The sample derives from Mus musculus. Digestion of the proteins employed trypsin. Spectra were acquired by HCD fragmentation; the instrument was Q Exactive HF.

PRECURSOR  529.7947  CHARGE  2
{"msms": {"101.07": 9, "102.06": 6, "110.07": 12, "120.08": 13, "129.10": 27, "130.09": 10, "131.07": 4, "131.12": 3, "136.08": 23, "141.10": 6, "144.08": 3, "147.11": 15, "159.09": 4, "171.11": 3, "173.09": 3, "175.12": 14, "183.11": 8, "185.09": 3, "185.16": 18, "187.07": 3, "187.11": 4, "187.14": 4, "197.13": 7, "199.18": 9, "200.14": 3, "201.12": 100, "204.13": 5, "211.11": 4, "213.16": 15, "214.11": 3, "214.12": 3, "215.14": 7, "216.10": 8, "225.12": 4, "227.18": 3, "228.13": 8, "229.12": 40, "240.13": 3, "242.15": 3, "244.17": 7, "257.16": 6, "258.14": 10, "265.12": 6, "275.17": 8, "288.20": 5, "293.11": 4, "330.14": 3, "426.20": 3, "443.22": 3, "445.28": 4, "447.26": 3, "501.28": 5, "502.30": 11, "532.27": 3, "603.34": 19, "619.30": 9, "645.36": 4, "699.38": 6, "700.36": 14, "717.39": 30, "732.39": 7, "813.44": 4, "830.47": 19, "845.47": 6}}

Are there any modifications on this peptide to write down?
Modifications to report: none.

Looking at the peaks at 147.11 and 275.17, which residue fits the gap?
Measured gap 128.06 versus residue mass 128.06: a match to glutamine (Q).

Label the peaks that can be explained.
* 147.11 = y(1)
* 275.17 = y(2)
* 445.28 = y(4)
* 502.30 = y(5)
* 603.34 = y(6)
* 717.39 = y(7)
* 830.47 = y(8)
* 229.12 = b(2)
* 129.10 = y(1)-H2O
* 130.09 = y(1)-NH3
* 257.16 = y(2)-H2O
* 258.14 = y(2)-NH3
* 699.38 = y(7)-H2O
* 700.36 = y(7)-NH3
* 813.44 = y(8)-NH3
* 211.11 = b(2)-H2O
* 201.12 = a(2)
* 171.11 = GL internal
* 199.18 = LL-CO internal
* 200.14 = LN-CO internal
* 216.10 = NT internal
* 227.18 = LL internal
* 228.13 = LN internal
* 242.15 = LQ internal
* 330.14 = NTGG internal
* 101.07 = imm Q

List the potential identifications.
DLLNTGGLQK (confidence 99%)

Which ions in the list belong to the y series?
y1, y2, y4, y5, y6, y7 and y8.

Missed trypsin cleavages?
No missed sites.

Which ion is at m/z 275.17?
m/z: 275.17 | Ion: y(2) | Description: the last 2 residues (QK), charge 1+